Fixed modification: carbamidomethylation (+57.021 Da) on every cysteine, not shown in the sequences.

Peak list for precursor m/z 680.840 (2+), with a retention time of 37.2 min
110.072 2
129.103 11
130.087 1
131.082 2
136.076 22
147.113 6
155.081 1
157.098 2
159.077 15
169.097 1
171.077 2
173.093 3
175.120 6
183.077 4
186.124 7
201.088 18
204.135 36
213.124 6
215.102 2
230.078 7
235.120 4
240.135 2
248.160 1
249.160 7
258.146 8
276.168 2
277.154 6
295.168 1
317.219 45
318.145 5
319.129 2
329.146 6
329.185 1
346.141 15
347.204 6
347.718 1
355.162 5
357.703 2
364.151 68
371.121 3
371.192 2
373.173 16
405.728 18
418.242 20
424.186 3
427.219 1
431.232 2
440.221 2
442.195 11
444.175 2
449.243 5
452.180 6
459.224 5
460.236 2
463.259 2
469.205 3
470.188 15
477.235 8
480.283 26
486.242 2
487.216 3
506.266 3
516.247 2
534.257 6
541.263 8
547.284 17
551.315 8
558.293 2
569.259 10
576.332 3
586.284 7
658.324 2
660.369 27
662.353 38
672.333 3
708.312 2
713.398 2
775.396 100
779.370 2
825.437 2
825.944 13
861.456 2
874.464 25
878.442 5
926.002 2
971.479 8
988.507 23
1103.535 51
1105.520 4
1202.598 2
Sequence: TGVDNVDLEAATR (99%)
Modified residues: none; Chemical formula: C55H93N17O23; Share of listed intensity explained: 50%; Neutral mass: 1359.665 Da
Annotation: int. GV-CO = 129.103 | a2 = 131.082 | int. AT-H2O = 155.081 | int. GV = 157.098 | b2 = 159.077 | int. AT = 173.093 | y1 = 175.120 | int. EA-H2O = 183.077 | int. EA = 201.088 | int. VD = 215.102 | int. DN = 230.078 | b3-H2O = 240.135 | b3 = 258.146 | y2 = 276.168 | int. VDN = 329.146 | y3 = 347.204 | b4-H2O = 355.162 | b4 = 373.173 | y4 = 418.242 | int. DNVD = 444.175 | a5 = 459.224 | b5-H2O = 469.205 | b5-NH3 = 470.188 | y9-NH3++ = 486.242 | b5 = 487.216 | y5 = 547.284 | a6 = 558.293 | b6-NH3 = 569.259 | b6 = 586.284 | y6 = 660.369 | precursor-NH3++ = 672.333 | y7 = 775.396 | y8 = 874.464 | y9-NH3 = 971.479 | y9 = 988.507 | y10 = 1103.535 | y11 = 1202.598

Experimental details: The sample is from Homo sapiens. The experiment used HCD for fragmentation.